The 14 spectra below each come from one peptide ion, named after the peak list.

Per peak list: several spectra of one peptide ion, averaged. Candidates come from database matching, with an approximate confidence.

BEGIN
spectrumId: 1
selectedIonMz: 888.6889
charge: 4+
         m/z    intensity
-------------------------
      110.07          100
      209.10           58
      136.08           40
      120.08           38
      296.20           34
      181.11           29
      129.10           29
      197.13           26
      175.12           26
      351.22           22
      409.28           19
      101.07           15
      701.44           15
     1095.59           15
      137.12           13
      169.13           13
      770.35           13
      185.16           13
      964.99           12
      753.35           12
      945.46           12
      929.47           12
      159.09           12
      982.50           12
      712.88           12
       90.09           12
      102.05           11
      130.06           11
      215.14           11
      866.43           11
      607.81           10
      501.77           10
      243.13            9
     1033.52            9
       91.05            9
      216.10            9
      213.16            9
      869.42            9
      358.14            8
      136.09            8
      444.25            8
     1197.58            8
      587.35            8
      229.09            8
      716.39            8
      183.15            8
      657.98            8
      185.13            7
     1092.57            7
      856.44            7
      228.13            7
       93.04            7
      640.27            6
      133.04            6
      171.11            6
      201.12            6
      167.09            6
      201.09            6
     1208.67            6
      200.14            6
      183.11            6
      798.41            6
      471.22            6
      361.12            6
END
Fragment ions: 175.12 [y1 +R], 701.44 [y5], 351.22 [y5++], 444.25 [y7++ +AD], 501.77 [y8++ +D], 607.81 [y10++ +PD], 712.88 [y12++ +PL], 929.47 [y16++], 964.99 [y17++ +A], 1033.52 [y18++ +H], 209.10 [b2 +HA], 640.27 [b6], 753.35 [b7 +L], 866.43 [b8 +L], 1197.58 [y10-NH3], 181.11 [a2], 201.09 [int EA], 215.14 [int EL-CO], 216.10 [int TN], 243.13 [int EL], 361.12 [int C[Carbamidomethyl]EA], 101.07 [immonium Q], 102.05 [immonium E], 110.07 [immonium H], 120.08 [immonium F], 133.04 [immonium C(cam)]
Best match: HATNSELLC[Carbamidomethyl]EAFLHAFTGQPLPDDADLRKER
Match confidence: high, 90%
Residues whose order the peaks leave open: H1-A2, T3-E6, C9-L13, F16-Q19, P20-L21, P22-D23, A25-D26, L27-E30

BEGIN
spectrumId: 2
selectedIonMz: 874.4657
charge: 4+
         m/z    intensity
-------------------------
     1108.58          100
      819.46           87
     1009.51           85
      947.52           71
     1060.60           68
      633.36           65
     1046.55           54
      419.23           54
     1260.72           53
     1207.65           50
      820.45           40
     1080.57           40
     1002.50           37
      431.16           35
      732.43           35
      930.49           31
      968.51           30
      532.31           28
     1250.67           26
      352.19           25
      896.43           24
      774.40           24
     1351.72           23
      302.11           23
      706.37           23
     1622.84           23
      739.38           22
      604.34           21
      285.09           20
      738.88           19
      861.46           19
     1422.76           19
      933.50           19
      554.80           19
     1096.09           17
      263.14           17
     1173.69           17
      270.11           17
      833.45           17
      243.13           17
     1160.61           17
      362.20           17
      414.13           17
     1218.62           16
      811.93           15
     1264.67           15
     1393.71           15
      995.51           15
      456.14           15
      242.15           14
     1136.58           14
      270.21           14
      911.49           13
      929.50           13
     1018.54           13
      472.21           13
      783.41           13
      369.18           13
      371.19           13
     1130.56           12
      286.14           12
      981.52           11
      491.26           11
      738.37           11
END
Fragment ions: 362.20 [y4], 419.23 [y5 +G], 532.31 [y6 +L], 633.36 [y7 +T], 732.43 [y8 +V], 819.46 [y9 +S], 947.52 [y10 +Q], 1060.60 [y11 +L], 1173.69 [y12 +I], 1260.72 [y13 +S], 738.37 [b7], 896.43 [b9 +TG], 1009.51 [b10 +I], 1108.58 [b11 +V], 554.80 [b11++], 1207.65 [b12 +V], 604.34 [b12++], 1264.67 [b13 +G], 1393.71 [b14 +E], 783.41 [b16++ +TA], 929.50 [y10-H2O], 930.49 [y10-NH3], 738.88 [b15-H2O++], 774.40 [b16-H2O++], 1422.76 [b28-H2O++], 981.52 [a10], 242.15 [int LQ], 243.13 [int IE], 286.14 [int VGE], 472.21 [int IEND], 739.38 [b15-H2O++ M+1], 820.45 [y9 M+1]
Best match: GIMLDHATGIVVGETAVIENDVSILQSVTLGGTGK
Match confidence: very high, 99%
Residues whose order the peaks leave open: G1-A7, T8-G9, T15-A16, V17-V22, G32-K35

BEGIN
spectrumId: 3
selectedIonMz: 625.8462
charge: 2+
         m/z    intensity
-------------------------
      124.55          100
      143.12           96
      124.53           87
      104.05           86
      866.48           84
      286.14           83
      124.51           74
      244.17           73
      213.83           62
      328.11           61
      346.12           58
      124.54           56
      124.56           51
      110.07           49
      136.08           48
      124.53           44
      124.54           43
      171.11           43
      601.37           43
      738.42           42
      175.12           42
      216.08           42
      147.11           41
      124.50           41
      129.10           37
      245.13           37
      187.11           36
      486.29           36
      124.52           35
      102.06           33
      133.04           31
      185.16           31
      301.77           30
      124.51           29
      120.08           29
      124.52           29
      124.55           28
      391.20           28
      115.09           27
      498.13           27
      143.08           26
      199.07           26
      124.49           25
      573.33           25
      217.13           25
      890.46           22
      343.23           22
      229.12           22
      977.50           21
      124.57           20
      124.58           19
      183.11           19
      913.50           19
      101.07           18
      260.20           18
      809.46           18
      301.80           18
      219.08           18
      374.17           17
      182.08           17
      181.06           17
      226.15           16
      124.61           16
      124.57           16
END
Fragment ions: 175.12 [y1 +R], 601.37 [y5], 738.42 [y6 +H], 809.46 [y7 +A], 866.48 [y8 +G], 171.11 [b2 +GI], 286.14 [b3 +D], 143.12 [a2], 102.06 [immonium E], 110.07 [immonium H]
Best match: GIDVGAHAEIIR
Match confidence: very high, 99%
Residues whose order the peaks leave open: G1-I2, A8-I11

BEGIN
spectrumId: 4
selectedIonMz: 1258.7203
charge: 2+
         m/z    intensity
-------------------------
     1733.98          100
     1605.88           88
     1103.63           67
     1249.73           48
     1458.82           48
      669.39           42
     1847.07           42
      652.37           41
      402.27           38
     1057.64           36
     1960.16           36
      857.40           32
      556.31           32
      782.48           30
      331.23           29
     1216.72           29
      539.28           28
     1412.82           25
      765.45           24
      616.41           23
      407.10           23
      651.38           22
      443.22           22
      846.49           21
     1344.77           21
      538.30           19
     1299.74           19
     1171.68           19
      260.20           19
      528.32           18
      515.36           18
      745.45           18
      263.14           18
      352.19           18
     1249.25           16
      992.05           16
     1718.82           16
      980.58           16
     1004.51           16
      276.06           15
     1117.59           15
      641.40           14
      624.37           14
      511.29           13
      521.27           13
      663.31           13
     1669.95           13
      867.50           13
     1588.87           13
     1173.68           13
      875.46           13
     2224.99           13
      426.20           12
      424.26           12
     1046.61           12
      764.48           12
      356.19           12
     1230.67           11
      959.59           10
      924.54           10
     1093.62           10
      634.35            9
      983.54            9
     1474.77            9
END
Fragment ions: 260.20 [y2 +IK], 331.23 [y3 +A], 402.27 [y4 +A], 515.36 [y5 +L], 616.41 [y6 +T], 745.45 [y7 +E], 846.49 [y8 +T], 959.59 [y9 +L], 1046.61 [y10 +S], 1103.63 [y11 +G], 1216.72 [y12 +I], 1344.77 [y13 +Q], 924.54 [y17++], 1173.68 [y22++], 356.19 [b4], 443.22 [b5 +S], 556.31 [b6 +I], 669.39 [b7 +L], 782.48 [b8 +I], 1057.64 [b10 +KF], 1093.62 [b21++], 1588.87 [y15-H2O], 426.20 [b5-NH3], 538.30 [b6-H2O], 539.28 [b6-NH3], 651.38 [b7-H2O], 652.37 [b7-NH3], 765.45 [b8-NH3], 528.32 [a6], 641.40 [a7], 1249.73 [precursor-H2O++]
Best match: GIANSILIKFN[Deamidated]QIGSLTETLAAIK
Match confidence: high, 90%
Other possibilities: GIAN[Deamidated]SILIKFNQIGSLTETLAAIK (very low, 5%)
The peaks do not settle the modification site.
Residues whose order the peaks leave open: G1-I2, A3-N4, K9-F10, I23-K24

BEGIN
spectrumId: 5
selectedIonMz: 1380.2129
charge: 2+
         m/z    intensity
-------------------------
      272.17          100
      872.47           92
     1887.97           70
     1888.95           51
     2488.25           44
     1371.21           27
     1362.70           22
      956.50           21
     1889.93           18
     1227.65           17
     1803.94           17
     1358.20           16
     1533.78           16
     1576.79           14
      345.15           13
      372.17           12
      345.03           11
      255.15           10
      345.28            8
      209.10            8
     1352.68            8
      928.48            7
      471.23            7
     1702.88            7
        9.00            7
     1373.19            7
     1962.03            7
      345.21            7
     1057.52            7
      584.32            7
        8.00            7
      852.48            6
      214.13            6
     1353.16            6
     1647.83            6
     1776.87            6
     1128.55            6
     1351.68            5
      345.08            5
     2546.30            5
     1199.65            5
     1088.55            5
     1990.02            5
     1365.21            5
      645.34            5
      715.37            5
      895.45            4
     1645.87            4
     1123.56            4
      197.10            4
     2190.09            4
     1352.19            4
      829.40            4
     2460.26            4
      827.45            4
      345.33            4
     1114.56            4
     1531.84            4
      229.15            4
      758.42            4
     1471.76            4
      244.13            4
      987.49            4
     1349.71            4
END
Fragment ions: 272.17 [y2 +PR], 645.34 [y5 +MLE], 758.42 [y6 +L], 872.47 [y7 +N], 987.49 [y8 +D], 1088.55 [y9 +T], 1645.87 [y14], 1702.88 [y15 +G], 1803.94 [y16 +T], 2190.09 [y20], 2546.30 [y23 +GWL], 214.13 [b2 +GR], 827.45 [b8], 956.50 [b9 +E], 1114.56 [b11 +TG], 1227.65 [b12 +L], 1471.76 [b14 +PF], 1887.97 [b18], 1123.56 [b21++ +NLM], 2488.25 [b23 +LE], 255.15 [y2-NH3], 197.10 [b2-NH3], 1199.65 [a12], 2460.26 [a23], 1371.21 [precursor-H2O++], 1888.95 [b18 M+1], 1889.93 [b18 M+2]
Best match: GRGWLGSLETGLPFSITDNLMLEPR
Match confidence: very high, 99%
Residues whose order the peaks leave open: G1-R2, G3-L5, G6-L8, P13-F14, S15-I16, L22-E23, P24-R25

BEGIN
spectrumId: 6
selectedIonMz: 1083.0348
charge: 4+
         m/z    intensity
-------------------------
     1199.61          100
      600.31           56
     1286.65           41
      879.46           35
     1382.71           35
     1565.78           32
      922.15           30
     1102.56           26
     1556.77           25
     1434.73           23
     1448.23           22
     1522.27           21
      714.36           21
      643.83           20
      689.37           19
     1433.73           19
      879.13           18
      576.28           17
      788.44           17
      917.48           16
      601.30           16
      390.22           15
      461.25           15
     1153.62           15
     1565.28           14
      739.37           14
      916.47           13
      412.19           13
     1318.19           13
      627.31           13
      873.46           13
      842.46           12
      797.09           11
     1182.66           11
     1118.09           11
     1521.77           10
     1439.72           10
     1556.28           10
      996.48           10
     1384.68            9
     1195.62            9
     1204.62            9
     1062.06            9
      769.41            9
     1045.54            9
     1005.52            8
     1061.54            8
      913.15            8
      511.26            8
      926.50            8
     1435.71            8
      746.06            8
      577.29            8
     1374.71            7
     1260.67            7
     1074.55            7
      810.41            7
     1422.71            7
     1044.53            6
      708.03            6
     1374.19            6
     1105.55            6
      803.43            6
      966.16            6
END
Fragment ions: 390.22 [y3 +WGK], 461.25 [y4 +A], 576.28 [y5 +D], 689.37 [y6 +L], 788.44 [y7 +V], 917.48 [y8 +E], 1045.54 [y9 +Q], 1102.56 [y10 +G], 1199.61 [y11 +P], 600.31 [y11++], 1286.65 [y12 +S], 643.83 [y12++], 1433.73 [y13 +F], 714.36 [b6], 842.46 [b7 +K], 746.06 [b19+++], 1204.62 [b21++ +AT], 803.43 [b21+++], 879.46 [b23+++ +LD], 966.16 [b25+++ +EM], 1522.27 [b26++ +F], 1565.78 [b27++ +S], 996.48 [b17-H2O++], 1195.62 [b21-H2O++], 1374.19 [b24-H2O++], 1374.71 [b24-NH3++], 1439.72 [b25-H2O++], 1556.77 [b27-H2O++], 412.19 [int PGQE], 511.26 [int PGQEV], 577.29 [y5 M+1], 1434.73 [y13 M+1]
Best match: HTSFQIKPEQYN[Deamidated]IVGEHLLATLDEMFSPGQEVLDAWGK
Match confidence: high, 90%
Residues whose order the peaks leave open: H1-I6, P8-L19, A20-T21, L22-D23, E24-M25, W36-K38

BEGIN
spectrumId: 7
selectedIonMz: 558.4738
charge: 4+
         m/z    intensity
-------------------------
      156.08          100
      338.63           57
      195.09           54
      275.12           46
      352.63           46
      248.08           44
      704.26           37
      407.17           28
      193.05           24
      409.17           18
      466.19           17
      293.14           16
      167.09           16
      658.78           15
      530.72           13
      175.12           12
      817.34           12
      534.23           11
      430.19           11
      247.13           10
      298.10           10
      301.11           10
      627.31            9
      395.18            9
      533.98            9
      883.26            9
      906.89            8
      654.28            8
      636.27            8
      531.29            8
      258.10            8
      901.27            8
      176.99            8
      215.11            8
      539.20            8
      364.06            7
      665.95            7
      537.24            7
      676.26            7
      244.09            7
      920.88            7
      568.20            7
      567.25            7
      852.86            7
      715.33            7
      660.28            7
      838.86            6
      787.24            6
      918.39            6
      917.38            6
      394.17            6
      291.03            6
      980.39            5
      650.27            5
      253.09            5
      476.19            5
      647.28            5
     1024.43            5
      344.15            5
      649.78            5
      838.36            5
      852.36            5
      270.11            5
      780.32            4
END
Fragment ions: 156.08 [y1 +H], 293.14 [y2 +H], 430.19 [y3 +H], 567.25 [y4 +H], 654.28 [y5 +S], 195.09 [b2 +HG], 407.17 [b4 +PD], 704.26 [b6 +C[Carbamidomethyl]H], 352.63 [b6++], 817.34 [b7 +L], 409.17 [b7++], 466.19 [b8++ +N], 530.72 [b9++ +E], 275.12 [y2-H2O], 636.27 [y5-H2O], 917.38 [y8-H3PO4], 537.24 [y10-H3PO4++], 658.78 [y12-H3PO4++], 715.33 [y13-H3PO4++], 852.36 [b16-H3PO4++], 920.88 [b17-H3PO4++], 167.09 [a2], 676.26 [a6], 533.98 [precursor-H3PO4++++], 244.09 [int NE], 270.11 [int GPD], 298.10 [int C[Carbamidomethyl]H], 301.11 [int NEG], 534.23 [precursor-H3PO4++++ M+1], 852.86 [b16-H3PO4++ M+1], 918.39 [y8-H3PO4 M+1]
Best match: HGPDC[Carbamidomethyl]HLNEGVS[Phospho]GHSHHHH
Match confidence: high, 90%
Other possibilities: HGPDC[Carbamidomethyl]HLNEGVSGHS[Phospho]HHHH (very low, 10%)
The peaks do not settle the modification site.
Residues whose order the peaks leave open: H1-G2, P3-D4, C5-H6, G10-H14

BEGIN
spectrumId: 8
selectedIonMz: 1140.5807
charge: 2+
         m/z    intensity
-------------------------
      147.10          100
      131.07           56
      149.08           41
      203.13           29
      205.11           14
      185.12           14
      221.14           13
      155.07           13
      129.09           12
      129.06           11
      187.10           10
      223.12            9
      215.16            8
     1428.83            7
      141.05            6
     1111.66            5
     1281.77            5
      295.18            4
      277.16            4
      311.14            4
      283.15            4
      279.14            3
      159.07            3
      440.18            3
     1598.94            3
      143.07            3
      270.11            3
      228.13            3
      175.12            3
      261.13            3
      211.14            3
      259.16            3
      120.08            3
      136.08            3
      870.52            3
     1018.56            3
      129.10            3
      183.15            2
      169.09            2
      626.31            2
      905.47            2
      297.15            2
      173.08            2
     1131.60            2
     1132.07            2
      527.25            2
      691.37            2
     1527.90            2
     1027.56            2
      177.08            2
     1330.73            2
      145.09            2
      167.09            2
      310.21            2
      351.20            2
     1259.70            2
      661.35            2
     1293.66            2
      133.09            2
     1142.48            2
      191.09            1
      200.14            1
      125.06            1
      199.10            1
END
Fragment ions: 175.12 [y1 +R], 691.37 [y6], 905.47 [y8 +DV], 1018.56 [y9 +L], 1259.70 [y11 +QL], 1330.73 [y12 +A], 1132.07 [precursor-NH3++], 136.08 [immonium Y]
Best match: GYMNIEELAQLLDVSTQTVR
Match confidence: high, 90%
Residues whose order the peaks leave open: G1-L8, Q10-L11, D13-V14, S15-V19

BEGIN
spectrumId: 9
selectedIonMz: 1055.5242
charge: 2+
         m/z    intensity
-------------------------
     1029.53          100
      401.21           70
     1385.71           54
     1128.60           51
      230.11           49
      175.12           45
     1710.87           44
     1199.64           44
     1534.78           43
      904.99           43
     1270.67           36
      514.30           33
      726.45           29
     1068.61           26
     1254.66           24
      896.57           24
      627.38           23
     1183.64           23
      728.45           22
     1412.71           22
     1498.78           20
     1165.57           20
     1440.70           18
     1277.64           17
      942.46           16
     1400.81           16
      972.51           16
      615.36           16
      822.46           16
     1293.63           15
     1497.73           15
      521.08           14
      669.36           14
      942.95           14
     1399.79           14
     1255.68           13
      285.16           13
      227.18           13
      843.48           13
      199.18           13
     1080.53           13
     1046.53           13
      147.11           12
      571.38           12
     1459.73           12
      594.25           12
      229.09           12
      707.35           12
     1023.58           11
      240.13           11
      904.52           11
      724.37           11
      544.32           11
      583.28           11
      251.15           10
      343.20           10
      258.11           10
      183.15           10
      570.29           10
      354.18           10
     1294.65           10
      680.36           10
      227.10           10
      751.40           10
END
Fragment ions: 175.12 [y1 +R], 544.32 [y4 +QQL], 615.36 [y5 +A], 728.45 [y6 +L], 972.51 [y8 +ED], 1029.53 [y9 +G], 1128.60 [y10 +V], 1199.64 [y11 +A], 1270.67 [y12 +A], 1385.71 [y13 +D], 1498.78 [y14 +L], 1710.87 [y16 +PD], 285.16 [b3 +GLN], 594.25 [b6-H2O], 1046.53 [precursor-H2O++], 258.11 [int DAA], 583.28 [int PDLDAA]
Best match: GLNN[Deamidated]PDLDAAVGEDLAQQLR
Match confidence: high, 95%
Residues whose order the peaks leave open: G1-N3, P5-D6, E13-D14, Q17-L19

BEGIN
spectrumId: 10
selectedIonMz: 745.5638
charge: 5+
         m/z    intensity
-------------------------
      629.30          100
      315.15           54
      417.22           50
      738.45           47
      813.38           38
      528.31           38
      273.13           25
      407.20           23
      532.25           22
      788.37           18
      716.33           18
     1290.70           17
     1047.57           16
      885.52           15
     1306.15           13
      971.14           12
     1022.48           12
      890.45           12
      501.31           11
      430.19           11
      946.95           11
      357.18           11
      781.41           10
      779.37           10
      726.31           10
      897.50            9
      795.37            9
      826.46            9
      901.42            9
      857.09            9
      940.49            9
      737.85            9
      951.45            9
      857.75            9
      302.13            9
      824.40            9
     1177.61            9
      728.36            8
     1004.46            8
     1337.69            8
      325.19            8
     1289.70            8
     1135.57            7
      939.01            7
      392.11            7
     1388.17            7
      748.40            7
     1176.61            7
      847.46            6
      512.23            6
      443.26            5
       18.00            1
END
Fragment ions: 417.22 [y4], 532.25 [y5 +D], 629.30 [y6 +P], 315.15 [y6++], 716.33 [y7 +S], 813.38 [y8 +P], 407.20 [y8++], 737.85 [b12++], 788.37 [b13++ +T], 901.42 [b15++ +PE], 857.09 [b22+++], 971.14 [b26+++], 795.37 [y8-H2O], 430.19 [b3-H2O], 779.37 [b13-H2O++], 273.13 [a2], 512.23 [int PEVAD]
Best match: HYFGINWDRDVATPEVADIRNVVAGDPSPDGQGR
Match confidence: high, 90%
Residues whose order the peaks leave open: H1-A12, P14-E15, V16-V22, V23-D26, G31-R34

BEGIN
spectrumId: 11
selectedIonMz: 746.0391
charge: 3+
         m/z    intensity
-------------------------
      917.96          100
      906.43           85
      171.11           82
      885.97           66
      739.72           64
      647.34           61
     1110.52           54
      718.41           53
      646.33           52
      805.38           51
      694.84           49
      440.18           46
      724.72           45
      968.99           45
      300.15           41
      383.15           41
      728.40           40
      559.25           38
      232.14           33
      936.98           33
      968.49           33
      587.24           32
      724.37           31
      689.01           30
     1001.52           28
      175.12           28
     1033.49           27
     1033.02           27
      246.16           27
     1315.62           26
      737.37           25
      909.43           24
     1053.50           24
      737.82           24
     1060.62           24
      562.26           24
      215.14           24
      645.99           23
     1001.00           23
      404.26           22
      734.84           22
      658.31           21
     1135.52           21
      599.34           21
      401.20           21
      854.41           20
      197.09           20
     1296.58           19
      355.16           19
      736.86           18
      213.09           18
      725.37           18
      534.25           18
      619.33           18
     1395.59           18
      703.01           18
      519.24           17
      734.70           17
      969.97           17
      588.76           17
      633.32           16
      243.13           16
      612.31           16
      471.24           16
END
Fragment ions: 404.26 [y3 +TRK], 588.76 [y9++], 968.99 [y16++], 646.33 [y16+++], 1033.49 [y17++ +E], 171.11 [b2 +GL], 300.15 [b3 +E], 401.20 [b4 +T], 1060.62 [b10], 599.34 [b11++ +H], 737.37 [b13++ +EM[Oxidation]], 909.43 [y15-H2O++], 936.98 [y16-CH4SO++]
Best match: GLETPLRPPVHEM[Oxidation]DN[Deamidated]ETRK
Match confidence: high, 90%
Residues whose order the peaks leave open: G1-L2, P5-V10, E12-M13, D14-E16, T17-K19

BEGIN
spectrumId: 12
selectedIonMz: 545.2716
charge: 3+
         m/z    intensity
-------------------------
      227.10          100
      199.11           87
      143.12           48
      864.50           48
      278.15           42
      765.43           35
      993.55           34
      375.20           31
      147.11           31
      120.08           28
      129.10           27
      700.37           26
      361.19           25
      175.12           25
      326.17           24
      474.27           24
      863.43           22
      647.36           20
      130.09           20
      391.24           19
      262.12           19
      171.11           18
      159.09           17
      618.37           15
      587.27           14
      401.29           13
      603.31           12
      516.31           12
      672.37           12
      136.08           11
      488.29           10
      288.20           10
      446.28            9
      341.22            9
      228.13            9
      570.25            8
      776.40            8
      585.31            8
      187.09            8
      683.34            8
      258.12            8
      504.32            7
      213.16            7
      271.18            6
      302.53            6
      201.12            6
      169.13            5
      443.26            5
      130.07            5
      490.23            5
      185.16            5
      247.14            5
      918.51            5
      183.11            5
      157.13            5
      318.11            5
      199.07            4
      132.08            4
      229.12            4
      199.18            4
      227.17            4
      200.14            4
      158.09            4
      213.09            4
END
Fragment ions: 175.12 [y1 +R], 288.20 [y2 +L], 401.29 [y3 +L], 516.31 [y4 +D], 647.36 [y5 +M], 776.40 [y6 +E], 863.43 [y7 +S], 171.11 [b2 +GI], 158.09 [y1-NH3], 271.18 [y2-NH3], 143.12 [a2], 159.09 [immonium W]
Best match: GIAWNTQSEMDLLR
Match confidence: very high, 99%
Residues whose order the peaks leave open: G1-I2, A3-Q7

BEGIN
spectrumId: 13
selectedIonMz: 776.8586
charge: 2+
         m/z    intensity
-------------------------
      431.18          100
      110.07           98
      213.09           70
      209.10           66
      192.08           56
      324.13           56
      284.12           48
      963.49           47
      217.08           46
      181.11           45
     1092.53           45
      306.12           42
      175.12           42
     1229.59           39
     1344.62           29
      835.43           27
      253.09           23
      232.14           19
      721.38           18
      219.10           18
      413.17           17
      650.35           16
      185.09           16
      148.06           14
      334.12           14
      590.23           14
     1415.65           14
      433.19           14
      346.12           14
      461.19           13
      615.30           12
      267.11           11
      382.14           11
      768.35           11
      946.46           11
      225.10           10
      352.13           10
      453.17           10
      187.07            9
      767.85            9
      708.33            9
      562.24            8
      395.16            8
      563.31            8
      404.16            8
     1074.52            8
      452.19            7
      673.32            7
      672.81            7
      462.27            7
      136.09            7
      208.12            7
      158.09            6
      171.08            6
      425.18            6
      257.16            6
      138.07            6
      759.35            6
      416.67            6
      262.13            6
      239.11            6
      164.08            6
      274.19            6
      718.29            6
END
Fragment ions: 175.12 [y1 +R], 274.19 [y2 +V], 462.27 [y4 +ST], 563.31 [y5 +T], 650.35 [y6 +S], 721.38 [y7 +A], 835.43 [y8 +N], 963.49 [y9 +Q], 1092.53 [y10 +E], 1229.59 [y11 +H], 615.30 [y11++], 1344.62 [y12 +D], 672.81 [y12++], 1415.65 [y13 +A], 708.33 [y13++], 209.10 [b2 +HA], 324.13 [b3 +D], 461.19 [b4 +H], 590.23 [b5 +E], 718.29 [b6 +Q], 416.67 [b7++ +N], 452.19 [b8++ +A], 158.09 [y1-NH3], 257.16 [y2-NH3], 946.46 [y9-NH3], 1074.52 [y10-H2O], 306.12 [b3-H2O], 181.11 [a2], 433.19 [a4], 562.24 [a5], 767.85 [precursor-H2O++], 768.35 [precursor-NH3++], 187.07 [int AD], 225.10 [int DH-CO], 239.11 [int HE-CO], 253.09 [int DH], 267.11 [int HE], 382.14 [int DHE], 395.16 [int HEQ], 453.17 [int ADHE], 110.07 [immonium H], 673.32 [y12++ M+1]
Best match: HADHEQNASTSTVR
Match confidence: very high, 99%
Residues whose order the peaks leave open: S11-T12

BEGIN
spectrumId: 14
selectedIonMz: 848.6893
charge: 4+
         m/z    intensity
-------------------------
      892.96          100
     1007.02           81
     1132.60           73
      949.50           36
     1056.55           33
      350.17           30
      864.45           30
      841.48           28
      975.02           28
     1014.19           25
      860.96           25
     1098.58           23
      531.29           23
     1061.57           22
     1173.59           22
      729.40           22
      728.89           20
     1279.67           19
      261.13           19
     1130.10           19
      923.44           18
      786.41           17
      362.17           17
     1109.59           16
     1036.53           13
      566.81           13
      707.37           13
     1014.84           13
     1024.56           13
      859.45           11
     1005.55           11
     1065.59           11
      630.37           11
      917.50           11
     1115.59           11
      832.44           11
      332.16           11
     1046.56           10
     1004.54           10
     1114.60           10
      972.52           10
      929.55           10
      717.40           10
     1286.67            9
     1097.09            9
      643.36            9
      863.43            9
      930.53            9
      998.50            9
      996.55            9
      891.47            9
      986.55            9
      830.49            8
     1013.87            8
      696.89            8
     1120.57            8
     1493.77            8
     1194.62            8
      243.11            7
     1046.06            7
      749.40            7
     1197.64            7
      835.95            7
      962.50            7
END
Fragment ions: 707.37 [y5], 923.44 [y7 +TD], 1036.53 [y8 +I], 1173.59 [y9 +H], 1286.67 [y10 +L], 728.89 [y12++ +GL], 786.41 [y13++ +D], 864.45 [y15++ +GV], 892.96 [y16++ +G], 949.50 [y17++ +L], 1007.02 [y18++ +D], 1056.55 [y19++ +V], 643.36 [y5-CH4SO], 859.45 [y7-CH4SO], 972.52 [y8-CH4SO], 1109.59 [y9-CH4SO], 696.89 [y12-CH4SO++], 832.44 [y15-CH4SO++], 860.96 [y16-CH4SO++], 917.50 [y17-CH4SO++], 975.02 [y18-CH4SO++], 998.50 [y18-NH3++], 1024.56 [y19-CH4SO++], 362.17 [int FVD], 729.40 [y12++ M+1]
Best match: GIVKN[Deamidated]LTDYGAFVDLGGVDGLLHITDM[Oxidation]AWKR
Match confidence: very high, 98%
Residues whose order the peaks leave open: G1-F12, G17-V18, G20-L21, T25-D26, M27-R31

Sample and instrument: Sampled organism(s): Escherichia coli. Acquired with HCD fragmentation.